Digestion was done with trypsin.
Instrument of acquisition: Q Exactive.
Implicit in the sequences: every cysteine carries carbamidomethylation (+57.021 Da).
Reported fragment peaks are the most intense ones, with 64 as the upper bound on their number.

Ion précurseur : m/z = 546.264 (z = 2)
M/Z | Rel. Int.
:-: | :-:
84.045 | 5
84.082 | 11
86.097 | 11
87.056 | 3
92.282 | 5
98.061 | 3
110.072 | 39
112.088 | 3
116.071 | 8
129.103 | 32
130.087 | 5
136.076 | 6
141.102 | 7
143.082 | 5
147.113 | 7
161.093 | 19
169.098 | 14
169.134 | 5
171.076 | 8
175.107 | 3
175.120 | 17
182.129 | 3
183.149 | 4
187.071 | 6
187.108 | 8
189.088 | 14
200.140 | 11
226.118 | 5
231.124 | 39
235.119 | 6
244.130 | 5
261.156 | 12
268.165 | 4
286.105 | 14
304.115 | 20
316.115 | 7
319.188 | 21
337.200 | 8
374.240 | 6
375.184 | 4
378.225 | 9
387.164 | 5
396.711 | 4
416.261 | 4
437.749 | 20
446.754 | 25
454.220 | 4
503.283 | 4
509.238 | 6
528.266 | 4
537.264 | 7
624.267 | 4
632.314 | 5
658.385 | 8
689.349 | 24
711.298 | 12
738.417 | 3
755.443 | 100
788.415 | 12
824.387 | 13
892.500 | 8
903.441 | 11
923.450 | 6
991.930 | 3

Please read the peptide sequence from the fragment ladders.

Precursor: m/z 546.264; charge: 2+; neutral mass: 1090.513 Da.

y series, C-terminal residue first, counted from water plus a proton (19.018):
y1 147.113: +128.095 = K
y2 261.156: +114.043 = N
y3 374.240: +113.084 = L/I
y4 503.283: +129.043 = E
y(n) 689.349: +186.066 = a gap consistent with W, or A + D, or E + G
y(n) 788.415: +99.066 = V
y(n) 903.441: +115.026 = D
What remains between the final y ion and the whole peptide (MH+)? 188.08 = a gap consistent with G + M, or S + T

b fragments, read from the N-terminus, starting with one proton (1.007):
b2 189.088: +188.081 = a gap consistent with G + M, or S + T
b3 304.115: +115.027 = D

Reading, N- to C-terminus: [188.081]DV[186.066]ELNK (unresolved stretches are given as masses). Each L may be isoleucine.

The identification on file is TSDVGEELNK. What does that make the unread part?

188.081: TS, 188.080 by calculation
186.066: GE, 186.064 by calculation
Peptide mass: 1090.514 Da (calculated).

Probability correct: 99%
Peak labels:
ion	m/z
y1	147.113
y2	261.156
y3	374.240
y4	503.283
y6	689.349
y7	788.415
y8	903.441
b2	189.088
b3	304.115
y1-H2O	129.103
y1-NH3	130.087
y2-NH3	244.130
b2-H2O	171.076
b3-H2O	286.105
a2	161.093
precursor-H2O(2+)	537.264
int. GEE	316.115
immonium E-H2O	84.045
immonium K-NH3	84.082
immonium L/I	86.097
immonium N	87.056